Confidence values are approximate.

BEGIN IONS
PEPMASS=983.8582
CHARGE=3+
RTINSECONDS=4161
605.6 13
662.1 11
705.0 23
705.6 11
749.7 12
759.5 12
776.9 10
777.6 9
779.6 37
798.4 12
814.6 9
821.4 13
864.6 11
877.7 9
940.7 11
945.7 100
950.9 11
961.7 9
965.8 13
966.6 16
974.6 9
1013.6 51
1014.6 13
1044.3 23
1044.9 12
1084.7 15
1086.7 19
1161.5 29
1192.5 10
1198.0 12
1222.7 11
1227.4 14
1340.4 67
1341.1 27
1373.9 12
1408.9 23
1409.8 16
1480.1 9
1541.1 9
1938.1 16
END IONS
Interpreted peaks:
705.0	y13^2+
1408.9	y13
1086.7	b20-H2O^2+
1409.8	y13 13C
605.6	b11^2+
1198.0	y22^2+
759.5	y7
662.1	b12^2+
1192.5	b11-NH3
Call: DGLRLQMPVAQLFAPSSHQLTANGLQR as its M+1 isotope
Posterior probability: 50%

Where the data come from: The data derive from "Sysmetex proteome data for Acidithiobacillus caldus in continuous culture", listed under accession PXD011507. organism=Acidithiobacillus caldus. Conditions of this sample: strain: DSM 8584; genome: GCF_000175575.2; setting: axenic continuous culture, 38 °C; medium: Mackintosh basal salt medium with 5 mM potassium tetrathionate, pH 2.0. The digest was prepared with trypsin. The instrument was LTQ Orbitrap Elite, and the fragmentation method was CID. Low-resolution MS/MS; allow 0.5 m/z on fragment masses.